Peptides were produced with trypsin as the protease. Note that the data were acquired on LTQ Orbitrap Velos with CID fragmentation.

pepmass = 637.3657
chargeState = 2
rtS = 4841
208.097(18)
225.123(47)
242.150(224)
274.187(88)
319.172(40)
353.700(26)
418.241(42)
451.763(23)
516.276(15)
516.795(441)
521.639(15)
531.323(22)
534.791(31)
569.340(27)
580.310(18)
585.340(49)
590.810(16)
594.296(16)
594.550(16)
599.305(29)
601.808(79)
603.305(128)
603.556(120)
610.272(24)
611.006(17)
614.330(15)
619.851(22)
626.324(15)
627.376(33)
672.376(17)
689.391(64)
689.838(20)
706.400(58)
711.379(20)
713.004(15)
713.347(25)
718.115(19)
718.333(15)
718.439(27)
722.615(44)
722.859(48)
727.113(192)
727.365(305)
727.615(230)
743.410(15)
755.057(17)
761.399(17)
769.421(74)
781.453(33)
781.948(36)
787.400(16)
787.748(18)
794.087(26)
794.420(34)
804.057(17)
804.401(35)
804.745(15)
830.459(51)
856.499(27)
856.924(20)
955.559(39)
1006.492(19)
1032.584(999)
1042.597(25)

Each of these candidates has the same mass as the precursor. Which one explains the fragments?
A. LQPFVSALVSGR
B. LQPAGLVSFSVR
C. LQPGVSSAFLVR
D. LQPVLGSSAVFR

LQPFVSALVSGR, option A. b and y ion matches: 13 for A, 4 for B, 4 for C and 3 for D.

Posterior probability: 99%
Identified fragments: 225.123 (b2-NH3) | 242.150 (b2) | 319.172 (y3) | 418.241 (y4) | 516.795 (y10 2+) | 531.323 (y5) | 585.340 (b5) | 672.376 (b6) | 689.391 (y7) | 743.410 (b7) | 856.499 (b8) | 955.559 (b9) | 1032.584 (y10) | 1042.597 (b10)